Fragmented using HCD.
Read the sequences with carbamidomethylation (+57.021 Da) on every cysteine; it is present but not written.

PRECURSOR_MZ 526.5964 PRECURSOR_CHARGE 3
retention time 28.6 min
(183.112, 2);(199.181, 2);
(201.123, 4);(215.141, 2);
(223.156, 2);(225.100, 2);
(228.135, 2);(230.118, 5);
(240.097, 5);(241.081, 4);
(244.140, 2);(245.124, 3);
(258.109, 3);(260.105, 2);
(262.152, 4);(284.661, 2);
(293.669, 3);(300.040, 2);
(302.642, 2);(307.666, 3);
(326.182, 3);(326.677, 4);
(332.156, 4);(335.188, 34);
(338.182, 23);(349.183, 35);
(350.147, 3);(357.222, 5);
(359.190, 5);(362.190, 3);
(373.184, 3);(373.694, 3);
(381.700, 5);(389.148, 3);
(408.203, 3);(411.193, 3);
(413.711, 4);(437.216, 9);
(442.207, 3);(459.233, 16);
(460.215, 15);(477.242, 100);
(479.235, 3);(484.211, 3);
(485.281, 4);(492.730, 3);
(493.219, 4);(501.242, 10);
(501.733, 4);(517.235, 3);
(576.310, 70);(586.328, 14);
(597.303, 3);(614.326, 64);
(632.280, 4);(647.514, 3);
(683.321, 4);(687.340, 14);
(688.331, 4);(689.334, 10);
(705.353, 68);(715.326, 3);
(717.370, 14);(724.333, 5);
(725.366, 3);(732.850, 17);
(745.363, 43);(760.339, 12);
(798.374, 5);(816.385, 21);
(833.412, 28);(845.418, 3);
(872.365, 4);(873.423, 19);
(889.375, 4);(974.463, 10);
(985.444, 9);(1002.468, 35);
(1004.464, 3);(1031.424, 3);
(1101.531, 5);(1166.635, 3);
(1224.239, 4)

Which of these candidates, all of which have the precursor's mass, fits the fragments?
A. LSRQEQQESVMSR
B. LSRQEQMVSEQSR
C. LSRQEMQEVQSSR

The answer is C.

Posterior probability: 0.99
Peak assignments: y4 (477.242); y5 (576.310); y6 (705.353); b5 (614.326); b6 (745.363); b8 (1002.468); y3 (349.183); y7 (833.412); y7-NH3 (816.385); b7 (873.423); y12(2+) (732.850); y4-H2O (459.233); y4-NH3 (460.215); a6 (717.370); a5 (586.328); y6-H2O (687.340); y11(2+) (689.334); int. SRQE (501.242); b8-NH3 (985.444); b7(2+) (437.216); y12-NH3(2+) (724.333); y4-H2O(2+) (230.118); int. QE-H2O (240.097); b3 (357.222); b9 (1101.531); b8-NH3(2+) (493.219); b8(2+) (501.733); y6-NH3 (688.331); b2 (201.123); y2 (262.152); b4 (485.281); y3-NH3 (332.156); b5-NH3 (597.303); int. QEM (389.148); y7-H2O(2+) (408.203); y2-NH3 (245.124); b8-H2O(2+) (492.730); b5(2+) (307.666); b6(2+) (373.184); int. QE (258.109); int. VQ (228.135); int. MQ (260.105); b2-H2O (183.112); y2-H2O (244.140)